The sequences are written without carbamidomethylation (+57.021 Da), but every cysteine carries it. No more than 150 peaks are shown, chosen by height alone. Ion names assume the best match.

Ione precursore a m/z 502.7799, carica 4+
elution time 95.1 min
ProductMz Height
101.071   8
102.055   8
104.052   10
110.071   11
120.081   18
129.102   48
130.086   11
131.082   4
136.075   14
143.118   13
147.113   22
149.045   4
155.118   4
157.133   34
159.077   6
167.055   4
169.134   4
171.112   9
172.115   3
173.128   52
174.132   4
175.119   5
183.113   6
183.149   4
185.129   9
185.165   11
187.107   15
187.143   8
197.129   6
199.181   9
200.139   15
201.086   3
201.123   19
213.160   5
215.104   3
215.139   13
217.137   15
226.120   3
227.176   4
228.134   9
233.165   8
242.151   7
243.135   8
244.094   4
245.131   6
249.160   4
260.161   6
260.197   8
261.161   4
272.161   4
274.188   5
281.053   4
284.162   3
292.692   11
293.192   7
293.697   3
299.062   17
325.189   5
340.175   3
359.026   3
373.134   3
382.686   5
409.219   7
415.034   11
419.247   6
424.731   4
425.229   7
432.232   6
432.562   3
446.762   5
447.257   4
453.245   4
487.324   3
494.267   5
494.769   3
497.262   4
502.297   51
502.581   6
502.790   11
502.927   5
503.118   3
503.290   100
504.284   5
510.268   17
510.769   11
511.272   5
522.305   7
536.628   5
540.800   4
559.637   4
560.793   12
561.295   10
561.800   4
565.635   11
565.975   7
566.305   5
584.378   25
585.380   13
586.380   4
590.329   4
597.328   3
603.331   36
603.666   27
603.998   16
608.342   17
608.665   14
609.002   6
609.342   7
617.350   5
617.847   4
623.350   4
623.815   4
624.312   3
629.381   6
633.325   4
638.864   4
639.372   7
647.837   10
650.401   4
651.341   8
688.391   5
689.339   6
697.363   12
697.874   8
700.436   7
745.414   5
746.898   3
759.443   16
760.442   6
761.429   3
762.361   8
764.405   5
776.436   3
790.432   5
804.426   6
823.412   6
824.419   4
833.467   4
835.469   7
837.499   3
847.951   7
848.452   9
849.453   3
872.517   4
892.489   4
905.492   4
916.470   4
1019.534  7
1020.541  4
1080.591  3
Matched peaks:
102.055	Imm-E
120.081	Imm-F
173.128	a2
174.132	a2+i
175.119	y1
183.113	b2-H2O
201.123	b2
409.219	y3
446.762	y7(2+)
522.305	y4
536.628	y13(3+)
565.635	y14(3+)
565.975	y14(3+)+i
566.305	y14(3+)+2i
603.331	y15(3+)
603.666	y15(3+)+i
603.998	y15(3+)+2i
633.325	y10(2+)
650.401	y5
697.363	y11(2+)
761.429	y6-H2O
804.426	y13(2+)
847.951	y14(2+)
848.452	y14(2+)+i
872.517	b8
Assignment: TVLSTIKEEDIEKLFSR (0.99)
Chemical formula: C89H150N22O30; Monoisotopic mass: 2007.0888 Da; Error: +0.8 ppm; Explained intensity: 21%; Bonds covered: 11 of 16; From protein: DNA mismatch repair protein MutL (mutL, A0AAQ0LJI0); Residues: 626-642; Protein's organism: Bacteroides intestinalis; Measured neutral mass: 2007.090 Da; Order not shown by the fragments: T1-V2, T5-I6, E9-D10, I11-E12, F15-S16

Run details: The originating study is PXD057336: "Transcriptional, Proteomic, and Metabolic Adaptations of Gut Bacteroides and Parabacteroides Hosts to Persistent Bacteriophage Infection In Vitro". Proteins were subjected to digestion with trypsin. MS2 spectra: HCD, acquired on Orbitrap Exploris 480.